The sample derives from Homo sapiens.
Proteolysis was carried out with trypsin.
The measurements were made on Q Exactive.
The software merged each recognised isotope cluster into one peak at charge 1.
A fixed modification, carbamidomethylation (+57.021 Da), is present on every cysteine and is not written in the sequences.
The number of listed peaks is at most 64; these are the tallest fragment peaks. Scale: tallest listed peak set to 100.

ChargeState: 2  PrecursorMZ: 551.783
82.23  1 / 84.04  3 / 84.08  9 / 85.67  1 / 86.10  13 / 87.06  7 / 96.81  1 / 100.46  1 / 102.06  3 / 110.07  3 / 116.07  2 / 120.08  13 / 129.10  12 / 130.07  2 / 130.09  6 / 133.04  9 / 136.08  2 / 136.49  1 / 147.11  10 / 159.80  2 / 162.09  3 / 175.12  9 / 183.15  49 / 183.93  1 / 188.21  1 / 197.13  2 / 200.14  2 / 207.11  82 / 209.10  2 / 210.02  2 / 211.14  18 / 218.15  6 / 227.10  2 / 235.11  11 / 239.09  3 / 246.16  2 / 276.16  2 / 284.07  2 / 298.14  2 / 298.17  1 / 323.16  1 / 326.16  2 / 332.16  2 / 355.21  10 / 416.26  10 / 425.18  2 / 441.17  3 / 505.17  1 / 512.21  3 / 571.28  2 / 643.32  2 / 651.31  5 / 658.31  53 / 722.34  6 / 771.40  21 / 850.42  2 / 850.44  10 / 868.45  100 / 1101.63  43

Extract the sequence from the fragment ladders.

At charge 2+, a precursor m/z of 551.783 gives a neutral mass of 1101.551 Da.

Reading from the C-terminal end, the y series starts at water plus a proton (19.018):
y1 147.11: +128.09 = K
y2 218.15: +71.04 = A
y3 355.21: +137.06 = H
y5 571.28: +216.07 = a gap that could be D + T, or E + S
y6 658.31: +87.03 = S
y7 771.40: +113.09 = L/I
y8 868.45: +97.05 = P
Between the last y ion and the whole peptide (MH+): 234.11 = a gap that could be A + Y, or F + S, or H + P

The b-ion series, read from the N-terminus, with a start of 1.007 (one proton):
b2 235.11: +234.10 = a gap that could be A + Y, or F + S, or H + P
b3 332.16: +97.05 = P

These singly charged ions give only part of the sequence: <gap 234.10>PLS<gap 216.07>HAK. L = Leu or Ile.

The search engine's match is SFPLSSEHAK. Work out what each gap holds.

SF accounts for the 234.10 gap (calc. 234.100).
SE accounts for the 216.07 gap (calc. 216.075).
Calculated mass 1101.545 Da; observed 1101.551 Da.

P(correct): 90%
Peak assignments: {"84.04": "imm. E-H2O", "84.08": "imm. K-NH3", "86.10": "imm. L/I", "102.06": "imm. E", "110.07": "imm. H", "120.08": "imm. F", "129.10": "y_1-H2O", "130.09": "y_1-NH3", "147.11": "y_1", "183.15": "int(PL-CO)", "200.14": "y_2-H2O", "207.11": "a_2", "209.10": "int(HA)", "211.14": "int(PL)", "218.15": "y_2", "235.11": "b_2", "298.17": "int(PLS)", "332.16": "b_3", "355.21": "y_3", "425.18": "int(SEHA)", "441.17": "int(SSEH)", "571.28": "y_5", "651.31": "int(PLSSEH)", "658.31": "y_6", "771.40": "y_7", "850.44": "y_8-H2O", "868.45": "y_8"}